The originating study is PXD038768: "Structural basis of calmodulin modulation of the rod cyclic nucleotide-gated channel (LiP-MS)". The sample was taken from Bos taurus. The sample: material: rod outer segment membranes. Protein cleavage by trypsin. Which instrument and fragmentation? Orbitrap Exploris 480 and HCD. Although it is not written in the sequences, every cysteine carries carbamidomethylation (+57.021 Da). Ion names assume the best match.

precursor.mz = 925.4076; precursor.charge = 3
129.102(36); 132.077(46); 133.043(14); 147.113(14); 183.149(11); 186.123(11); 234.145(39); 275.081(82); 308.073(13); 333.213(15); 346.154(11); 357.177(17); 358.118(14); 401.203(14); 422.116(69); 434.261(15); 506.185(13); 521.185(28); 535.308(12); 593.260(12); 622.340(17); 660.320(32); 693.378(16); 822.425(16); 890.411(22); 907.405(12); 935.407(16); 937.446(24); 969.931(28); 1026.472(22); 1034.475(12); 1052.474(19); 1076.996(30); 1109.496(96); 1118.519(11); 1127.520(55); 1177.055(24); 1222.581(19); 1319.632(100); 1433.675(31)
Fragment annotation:
1319.632	y13
1109.496	y11
275.081	b2
422.116	b3
1127.520	y21++
234.145	y2
129.102	y1-H2O
660.320	y13++
1433.675	y14
1076.996	y20++
521.185	b4
969.931	y18++
1177.055	y22++
937.446	y9
1026.472	y19++
1052.474	y10
1222.581	y12
622.340	y6
822.425	y8
693.378	y7
434.261	y4
333.213	y3
147.113	y1
133.043	immonium C(cam)
358.118	b3-CH4SO
308.073	internal CM[+15.9949]
506.185	internal CCGK
535.308	y5
1118.519	y21-H2O++
346.154	internal CGK
186.123	internal GK
Likeliest peptide: NCM[+15.9949]VTTLCCGKNPLGDDEASTTVSK - 99%
Modified residues: oxidation on M3
Theoretical neutral mass: 2773.2027 Da
Error: -0.6 ppm
Share of listed intensity explained: 85%
Bond coverage: 20 of 24
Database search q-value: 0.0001
Source protein: Rhodopsin (RHO, P02699)
Species: Bos taurus
Neutral mass: 2773.201 Da
Stretches of unproven order: N1-C2, C8-K11